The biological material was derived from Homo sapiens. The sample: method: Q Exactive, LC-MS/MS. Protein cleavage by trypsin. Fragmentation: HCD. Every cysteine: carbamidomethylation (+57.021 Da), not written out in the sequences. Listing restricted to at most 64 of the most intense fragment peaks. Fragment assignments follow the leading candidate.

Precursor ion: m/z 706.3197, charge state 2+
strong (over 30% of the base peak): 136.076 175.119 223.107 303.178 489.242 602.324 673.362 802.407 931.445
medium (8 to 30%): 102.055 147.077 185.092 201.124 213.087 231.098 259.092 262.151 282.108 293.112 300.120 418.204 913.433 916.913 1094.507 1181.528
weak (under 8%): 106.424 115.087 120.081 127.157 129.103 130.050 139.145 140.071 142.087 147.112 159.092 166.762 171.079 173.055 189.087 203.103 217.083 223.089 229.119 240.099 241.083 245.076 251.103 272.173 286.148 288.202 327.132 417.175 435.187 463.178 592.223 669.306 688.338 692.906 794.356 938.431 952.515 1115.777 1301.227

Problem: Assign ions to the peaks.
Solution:
y1 +R 175.119
y2 +Q 303.178
y3 +N[+0.9840] 418.204
y4 +A 489.242
y5 +L 602.324
y6 +A 673.362
y7 +E 802.407
y8 +E 931.445
y9 +Y 1094.507
y10 +S 1181.528
b2 +ET 231.098
y2-NH3 286.148
y8-H2O 913.433
b2-H2O 213.087
b3-H2O 300.120
b4-H2O 463.178
b5-H2O 592.223
a1 102.055
a2 203.103
internal TS 189.087
internal SY-CO 223.107
internal EE-H2O 241.083
internal SY 251.103
internal EE 259.092
internal YE 293.112
immonium Y 136.076

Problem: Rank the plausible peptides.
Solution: ETSYEEALAN[+0.9840]QR
P(correct): 0.98

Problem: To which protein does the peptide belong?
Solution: Ribosome-binding protein 1 (RRBP1, Q9P2E9), residues 35 to 46.

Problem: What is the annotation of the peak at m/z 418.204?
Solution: The peak at m/z 418.204 belongs to y3, i.e. the last 3 residues (NQR), charge 1+.